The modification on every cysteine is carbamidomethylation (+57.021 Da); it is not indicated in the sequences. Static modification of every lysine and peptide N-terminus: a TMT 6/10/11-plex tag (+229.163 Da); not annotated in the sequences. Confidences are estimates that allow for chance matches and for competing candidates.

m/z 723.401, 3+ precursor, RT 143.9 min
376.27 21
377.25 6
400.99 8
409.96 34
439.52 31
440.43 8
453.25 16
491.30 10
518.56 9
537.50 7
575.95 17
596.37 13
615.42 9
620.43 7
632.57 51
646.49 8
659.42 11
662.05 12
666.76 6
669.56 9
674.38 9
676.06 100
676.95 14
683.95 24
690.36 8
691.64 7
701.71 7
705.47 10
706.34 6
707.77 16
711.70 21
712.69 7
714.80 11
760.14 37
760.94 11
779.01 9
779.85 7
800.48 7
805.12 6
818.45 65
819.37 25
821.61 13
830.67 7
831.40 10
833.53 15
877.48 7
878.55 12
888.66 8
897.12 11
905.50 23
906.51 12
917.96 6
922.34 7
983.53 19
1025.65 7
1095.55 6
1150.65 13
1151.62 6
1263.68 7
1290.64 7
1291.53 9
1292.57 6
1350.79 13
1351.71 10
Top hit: LSPFFTLDLSPTEDK [firm]
Molecular formula: C95[13C]8H160N18[15N]2O30; Theoretical neutral mass: 2167.1818 Da; Backbone bonds with an ion: 7 of 14; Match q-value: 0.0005; Protein: Rho GTPase-activating protein 32 (ARHGAP32, A7KAX9); Taxon: Homo sapiens; Measured neutral mass: 2167.181 Da
Fragment annotation:
m/z 676.06: b10(2+)
m/z 818.45: y5
m/z 632.57: b9(2+)
m/z 409.96: y5(2+)
m/z 819.37: y5 13C
m/z 905.50: y6
m/z 376.27: y1
m/z 575.95: b8(2+)
m/z 453.25: y6(2+)
m/z 821.61: y12(2+) or b5
m/z 1350.79: b10
m/z 1150.65: b8
m/z 906.51: y6 13C
m/z 897.12: b14(2+)
m/z 1351.71: b10 13C
m/z 491.30: y2
m/z 674.38: b4 or y10(2+)
m/z 518.56: b7(2+)
m/z 830.67: b13-H2O(2+)
m/z 620.43: y3
m/z 800.48: y5-H2O
m/z 1263.68: b9
m/z 377.25: y1 13C
m/z 1151.62: b8 13C

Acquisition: The sample derives from Homo sapiens. The sample: fraction: 2. Digestion of the proteins employed trypsin. Which instrument and fragmentation? Orbitrap Fusion Lumos and CID. Fragments were measured at unit resolution, so match them within 0.5 m/z.